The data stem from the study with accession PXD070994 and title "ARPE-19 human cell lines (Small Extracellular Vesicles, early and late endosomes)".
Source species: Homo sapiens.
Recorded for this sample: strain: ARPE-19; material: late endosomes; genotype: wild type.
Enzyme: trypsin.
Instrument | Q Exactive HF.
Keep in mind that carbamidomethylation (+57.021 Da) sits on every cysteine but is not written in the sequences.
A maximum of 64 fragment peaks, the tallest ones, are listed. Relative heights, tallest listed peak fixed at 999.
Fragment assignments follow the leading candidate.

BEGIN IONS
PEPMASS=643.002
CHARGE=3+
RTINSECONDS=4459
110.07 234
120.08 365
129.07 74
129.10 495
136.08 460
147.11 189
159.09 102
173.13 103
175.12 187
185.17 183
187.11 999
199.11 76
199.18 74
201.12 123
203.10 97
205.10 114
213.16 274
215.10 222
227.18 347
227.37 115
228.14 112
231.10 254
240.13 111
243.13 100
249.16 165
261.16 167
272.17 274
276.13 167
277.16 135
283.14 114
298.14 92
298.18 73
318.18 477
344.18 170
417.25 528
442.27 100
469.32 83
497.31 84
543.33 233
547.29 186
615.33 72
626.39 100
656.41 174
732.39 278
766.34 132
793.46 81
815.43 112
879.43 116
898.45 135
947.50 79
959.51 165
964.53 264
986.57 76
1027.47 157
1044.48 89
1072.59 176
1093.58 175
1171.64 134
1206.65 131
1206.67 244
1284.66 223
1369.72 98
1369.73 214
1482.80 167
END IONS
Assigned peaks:
187.11,a2
136.08,imm(Y)
272.17,y2
964.53,y9
1206.67,y11
110.07,imm(H)
543.33,y5
215.10,b2
175.12,y1
547.29,y10++
1093.58,y10
656.41,y6
344.18,int. TEL
1482.80,y13
442.27,y4
1369.72,y12
298.14,b3-H2O
793.46,y7
947.50,y9-NH3
Call: DVTELYLEGNHLTAVPR
P(correct): 99%
Alternatives: -
Formula: C85H135N23O28
Calculated monoisotopic mass: 1925.9847 Da
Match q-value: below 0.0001
Observed mass: 1925.984 Da
Order not shown by the fragments: D1-V2, T3-E4, G9-N10, A14-V15